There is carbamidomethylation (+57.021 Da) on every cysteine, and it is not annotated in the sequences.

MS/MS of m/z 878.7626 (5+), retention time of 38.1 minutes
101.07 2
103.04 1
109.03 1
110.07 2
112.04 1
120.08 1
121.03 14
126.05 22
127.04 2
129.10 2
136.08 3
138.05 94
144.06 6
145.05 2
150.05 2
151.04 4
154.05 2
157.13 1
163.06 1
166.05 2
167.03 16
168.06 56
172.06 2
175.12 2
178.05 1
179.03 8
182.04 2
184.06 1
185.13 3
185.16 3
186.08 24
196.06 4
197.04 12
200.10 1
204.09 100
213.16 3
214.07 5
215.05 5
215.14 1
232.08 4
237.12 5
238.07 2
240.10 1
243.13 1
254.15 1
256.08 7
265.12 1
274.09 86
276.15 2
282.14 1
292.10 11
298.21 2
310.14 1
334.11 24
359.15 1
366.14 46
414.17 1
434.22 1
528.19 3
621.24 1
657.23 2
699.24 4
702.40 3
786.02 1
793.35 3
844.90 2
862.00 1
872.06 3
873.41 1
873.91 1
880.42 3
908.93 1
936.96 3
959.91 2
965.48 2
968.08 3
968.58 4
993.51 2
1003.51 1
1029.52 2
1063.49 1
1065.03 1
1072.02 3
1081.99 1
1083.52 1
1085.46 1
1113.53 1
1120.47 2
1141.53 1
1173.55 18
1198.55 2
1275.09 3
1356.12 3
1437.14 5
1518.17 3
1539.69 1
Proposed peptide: IALFFCADKANVTEEQMR with an N-glycan of about 2246 Da, composition not settled, taking the precursor as the M+1 isotope peak 0.90
Measured neutral mass: 4388.777 Da
Identified fragments: {"204.09": "HexNAc oxonium", "138.05": "HexNAc fragment oxonium", "274.09": "NeuAc-H2O oxonium", "168.06": "HexNAc-2H2O oxonium", "366.14": "HexHexNAc oxonium", "186.08": "HexNAc-H2O oxonium", "1173.55": "Y1++", "292.10": "NeuAc oxonium", "144.06": "HexNAc fragment oxonium", "1437.14": "Y4++", "1356.12": "Y3++", "793.35": "y(6)+", "1518.17": "Y5++", "1072.02": "Y0++", "1275.09": "Y2++", "185.13": "b(2)+", "528.19": "Hex2HexNAc oxonium", "101.07": "Imm-Q", "298.21": "b(3)+", "175.12": "y(1)+", "657.23": "HexHexNAcNeuAc oxonium", "120.08": "Imm-F", "157.13": "a(2)+", "434.22": "y(3)+"}

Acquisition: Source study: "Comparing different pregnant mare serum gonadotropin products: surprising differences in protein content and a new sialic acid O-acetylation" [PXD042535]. Sample: Equus caballus. Recorded for this sample: material: pregnant mare serum gonadotropin product; product: company A. Protease for the digest: trypsin. The peptides were measured on Q Exactive.